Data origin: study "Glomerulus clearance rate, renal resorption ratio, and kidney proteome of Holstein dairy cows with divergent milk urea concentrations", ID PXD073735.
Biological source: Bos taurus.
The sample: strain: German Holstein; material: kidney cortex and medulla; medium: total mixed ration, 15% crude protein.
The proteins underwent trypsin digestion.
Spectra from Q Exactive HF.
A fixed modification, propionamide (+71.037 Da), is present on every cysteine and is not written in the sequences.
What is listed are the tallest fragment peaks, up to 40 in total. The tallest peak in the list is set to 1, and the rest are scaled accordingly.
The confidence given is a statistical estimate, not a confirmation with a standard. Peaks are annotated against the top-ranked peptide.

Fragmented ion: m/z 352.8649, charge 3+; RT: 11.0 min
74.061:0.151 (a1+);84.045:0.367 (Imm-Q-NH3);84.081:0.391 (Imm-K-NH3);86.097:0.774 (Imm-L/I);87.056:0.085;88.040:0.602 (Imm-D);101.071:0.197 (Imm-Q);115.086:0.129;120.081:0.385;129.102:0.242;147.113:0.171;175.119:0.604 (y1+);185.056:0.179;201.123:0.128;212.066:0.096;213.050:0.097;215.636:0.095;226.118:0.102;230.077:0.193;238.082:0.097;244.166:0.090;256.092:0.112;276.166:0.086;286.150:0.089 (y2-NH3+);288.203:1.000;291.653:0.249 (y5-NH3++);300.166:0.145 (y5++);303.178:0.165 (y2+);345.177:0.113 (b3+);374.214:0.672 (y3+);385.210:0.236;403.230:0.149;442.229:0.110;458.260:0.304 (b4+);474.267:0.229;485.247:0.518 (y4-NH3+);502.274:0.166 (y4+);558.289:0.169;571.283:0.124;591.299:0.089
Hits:
1) TKDLPQAQR: almost certain, 99%
Chemical formula: C44H77N15O15; Matched intensity: 56%; From protein: Hemopexin (HPX, Q3SZV7); Position in protein: 438-446; Organism: Bos taurus; Measured neutral mass: 1055.573 Da; Order not fixed by the main ion series: T1-D3